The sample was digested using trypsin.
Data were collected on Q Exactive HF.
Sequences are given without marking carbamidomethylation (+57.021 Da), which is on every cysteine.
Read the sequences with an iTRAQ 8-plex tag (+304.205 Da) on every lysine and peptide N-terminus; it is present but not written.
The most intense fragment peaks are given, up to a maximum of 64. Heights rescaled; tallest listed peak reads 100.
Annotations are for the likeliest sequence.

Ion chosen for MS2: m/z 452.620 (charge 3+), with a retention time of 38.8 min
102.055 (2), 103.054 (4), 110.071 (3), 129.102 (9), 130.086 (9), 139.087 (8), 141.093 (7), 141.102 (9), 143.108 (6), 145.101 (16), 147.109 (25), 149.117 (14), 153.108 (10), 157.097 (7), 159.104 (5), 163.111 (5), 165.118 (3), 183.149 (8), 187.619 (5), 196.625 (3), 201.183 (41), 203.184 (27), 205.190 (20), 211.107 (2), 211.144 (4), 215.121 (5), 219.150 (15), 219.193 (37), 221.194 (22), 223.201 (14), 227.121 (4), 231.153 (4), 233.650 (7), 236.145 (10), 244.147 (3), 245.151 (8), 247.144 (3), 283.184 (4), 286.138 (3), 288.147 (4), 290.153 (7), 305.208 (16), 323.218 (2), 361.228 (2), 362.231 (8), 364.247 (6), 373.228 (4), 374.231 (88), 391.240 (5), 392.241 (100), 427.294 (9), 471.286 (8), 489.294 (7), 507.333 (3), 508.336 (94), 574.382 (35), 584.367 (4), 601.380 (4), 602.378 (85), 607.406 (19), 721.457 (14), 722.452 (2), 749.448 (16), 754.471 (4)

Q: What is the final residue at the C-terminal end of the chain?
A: Lysine [K].

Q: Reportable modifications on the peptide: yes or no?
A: No, nothing to report.

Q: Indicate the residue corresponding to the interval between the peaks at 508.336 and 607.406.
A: Peak-to-peak difference 99.070; matches valine (V), residue mass 99.068.

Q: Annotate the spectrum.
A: y2+ 508.34, y3+ 607.41, y4+ 754.47, b1+ 392.24, b2+ 489.29, b3+ 602.38, b4+ 749.45, b2-H2O+ 471.29, b3-H2O+ 584.37, a1+ 364.25, a3+ 574.38, internal-VG-CO 129.10, internal-VG 157.10, internal-PL-CO 183.15, internal-PL 211.14, internal-FV 247.14, intact tag 305.21

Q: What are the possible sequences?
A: SPLFVGK
Est. probability: 98%

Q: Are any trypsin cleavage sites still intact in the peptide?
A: No missed cleavages.

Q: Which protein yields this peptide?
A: Alpha-1-antiproteinase (SERPINA1, P34955, Bos taurus), residues 403 to 409 (not unique: other genes encoding it, 2).